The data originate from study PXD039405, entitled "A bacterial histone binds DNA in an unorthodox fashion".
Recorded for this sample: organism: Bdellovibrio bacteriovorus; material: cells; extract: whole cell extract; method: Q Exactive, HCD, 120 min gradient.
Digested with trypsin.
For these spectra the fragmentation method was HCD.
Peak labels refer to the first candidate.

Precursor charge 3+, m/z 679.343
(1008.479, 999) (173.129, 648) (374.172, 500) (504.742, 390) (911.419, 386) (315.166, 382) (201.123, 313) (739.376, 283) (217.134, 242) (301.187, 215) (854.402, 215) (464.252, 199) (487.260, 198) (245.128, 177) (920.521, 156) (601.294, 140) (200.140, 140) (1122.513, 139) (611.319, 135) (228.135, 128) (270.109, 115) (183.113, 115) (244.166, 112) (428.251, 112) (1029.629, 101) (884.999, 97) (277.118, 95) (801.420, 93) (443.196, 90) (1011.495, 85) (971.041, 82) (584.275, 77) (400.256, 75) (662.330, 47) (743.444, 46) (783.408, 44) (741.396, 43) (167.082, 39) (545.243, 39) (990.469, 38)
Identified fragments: 244.17 [y2]; 301.19 [y3]; 464.25 [y4]; 611.32 [y5]; 739.38 [y7]; 854.40 [y8]; 911.42 [y9]; 1008.48 [y10]; 504.74 [y10^2]; 1122.51 [y11]; 201.12 [b2]; 315.17 [b3]; 428.25 [b4]; 801.42 [b7]; 990.47 [y10-H2O]; 183.11 [b2-H2O]; 783.41 [b7-H2O]; 173.13 [a2]; 400.26 [a4]; 200.14 [int. LN-CO]; 217.13 [int. PF-CO]; 228.14 [int. LN]; 245.13 [int. PF]; 270.11 [int. PGD]; 277.12 [int. FE]; 374.17 [int. PFE]; 601.29 [int. PFELN]
Proposed peptide: SLNLPFELNPGDGAFYGPK
Reliability: 0.99
Not ruled out: none close
Formula: C95H138N22O28 | Calculated monoisotopic mass: 2035.0051 Da | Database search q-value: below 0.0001 | Protein: Threonine--tRNA ligase (thrS, Q6MML0) | Protein positions: 455-473 | Organism: Bdellovibrio bacteriovorus | Measured neutral mass: 2035.007 Da